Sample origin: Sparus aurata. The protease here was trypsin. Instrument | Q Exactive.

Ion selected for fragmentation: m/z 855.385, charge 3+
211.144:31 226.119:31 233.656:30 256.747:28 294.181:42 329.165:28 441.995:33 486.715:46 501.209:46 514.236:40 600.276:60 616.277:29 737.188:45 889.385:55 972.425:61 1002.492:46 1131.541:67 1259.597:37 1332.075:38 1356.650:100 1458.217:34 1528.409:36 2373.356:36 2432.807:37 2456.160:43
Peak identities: 294.181 y2, 1002.492 y8, 1131.541 y9, 1259.597 y10, 1356.650 y11, 501.209 b4, 600.276 b5, 889.385 b8, 972.425 b9-H2O, 486.715 b9-H2O 2+, 226.119 int. PQ
Shortlist:
- HFTDVMSATMSPQEYTMEALFK (confidence 90%)
PTMs: none; Calculated mass: 2563.1433 Da; Backbone bonds with an ion: 8 of 21; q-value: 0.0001; From protein: ArfGAP with dual PH domains 1 (zgc:92360, A0A671U8X1); Protein's organism: Sparus aurata; Observed mass: 2563.133 Da